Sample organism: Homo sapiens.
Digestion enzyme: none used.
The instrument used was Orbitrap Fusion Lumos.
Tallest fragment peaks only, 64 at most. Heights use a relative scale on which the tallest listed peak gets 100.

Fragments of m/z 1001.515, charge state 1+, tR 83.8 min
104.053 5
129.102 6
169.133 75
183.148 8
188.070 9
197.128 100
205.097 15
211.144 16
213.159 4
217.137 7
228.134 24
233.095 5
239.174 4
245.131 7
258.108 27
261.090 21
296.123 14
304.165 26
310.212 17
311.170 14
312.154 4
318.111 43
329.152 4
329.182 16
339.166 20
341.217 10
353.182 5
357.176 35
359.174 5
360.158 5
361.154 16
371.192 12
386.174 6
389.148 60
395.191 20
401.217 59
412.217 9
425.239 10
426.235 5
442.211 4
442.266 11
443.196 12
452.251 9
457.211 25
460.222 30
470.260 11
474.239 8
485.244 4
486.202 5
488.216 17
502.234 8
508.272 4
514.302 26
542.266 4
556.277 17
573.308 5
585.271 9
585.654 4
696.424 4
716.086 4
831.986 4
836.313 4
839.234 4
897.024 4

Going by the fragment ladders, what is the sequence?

The precursor at m/z 1001.515 with charge 1+ has a neutral mass of 1000.508 Da.

y fragments, read from the C-terminus, starting with one water and one proton (19.018):
y1 205.097: +186.079 = W
y2 304.165: +99.068 = V
y3 401.217: +97.052 = P
y4 514.302: +113.085 = L/I
Gap from the last y ion to MH+: 487.21 = a gap, left open

b ladder, read from the N-terminal end, beginning with a proton (1.007):
b2 261.090: +260.083 = perhaps E + M (order unknown)
b3 318.111: +57.021 = G
b4 389.148: +71.037 = A
b5 488.216: +99.068 = V

What the steps support is <260.083>GAVLPVW; they leave the rest open. Any L could be I.

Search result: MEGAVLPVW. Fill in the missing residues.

ME weighs 260.083, for the gap of 260.083.
Whole peptide: calculated 1000.505 Da, measured 1000.508.

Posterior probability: 0.99
Marked peaks: {"y(1)+": 205.097, "y(2)+": 304.165, "y(3)+": 401.217, "y(4)+": 514.302, "b(2)+": 261.090, "b(3)+": 318.111, "b(4)+": 389.148, "b(5)+": 488.216, "a(2)+": 233.095, "a(4)+": 361.154, "a(5)+": 460.222, "internal GAV": 228.134, "internal EGA": 258.108, "internal VLP": 310.212, "internal GAVL": 341.217, "internal EGAV": 357.176, "immonium M": 104.053}